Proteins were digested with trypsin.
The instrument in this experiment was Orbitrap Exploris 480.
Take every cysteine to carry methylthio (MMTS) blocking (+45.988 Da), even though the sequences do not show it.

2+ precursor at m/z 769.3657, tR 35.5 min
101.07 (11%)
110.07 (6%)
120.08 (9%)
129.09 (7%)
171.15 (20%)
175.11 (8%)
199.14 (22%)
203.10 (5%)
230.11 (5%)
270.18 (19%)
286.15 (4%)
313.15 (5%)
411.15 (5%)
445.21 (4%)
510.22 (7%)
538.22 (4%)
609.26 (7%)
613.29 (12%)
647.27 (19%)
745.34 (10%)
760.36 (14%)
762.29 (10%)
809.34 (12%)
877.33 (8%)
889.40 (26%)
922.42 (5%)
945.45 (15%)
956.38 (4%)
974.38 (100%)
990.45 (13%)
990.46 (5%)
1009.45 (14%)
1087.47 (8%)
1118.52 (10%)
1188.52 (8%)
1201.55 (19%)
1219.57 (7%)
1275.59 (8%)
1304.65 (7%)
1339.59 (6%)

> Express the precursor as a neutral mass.
With 1.00728 as the proton mass, (m/z − 1.00728) × 2 = 1536.717 Da.

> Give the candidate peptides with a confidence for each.
1. VVAMQSLAEADEM[+15.9949]K	confident, 99%

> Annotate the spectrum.
199.14 [b2]; 171.15 [a2]; 270.18 [b3]; 945.45 [y9-CH4SO]; 1009.45 [y9]; 760.36 [parent-H2O²⁺]; 809.34 [y7]; 101.07 [imm. Q]; 745.34 [y7-CH4SO]; 1275.59 [y12-CH4SO]; 609.26 [y5]; 1339.59 [y12]; 922.42 [y8]; 538.22 [y4]

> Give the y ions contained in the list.
y4, y5, y7, y8, y9 and y12.

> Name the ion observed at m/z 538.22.
The peak at m/z 538.22 comes from y4, that is, the last 4 residues (DEMK), charge 1+.

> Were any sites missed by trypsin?
None.

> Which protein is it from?
Vitellogenin (E1AW13), residues 1047 to 1060 (shared; other genes: 1).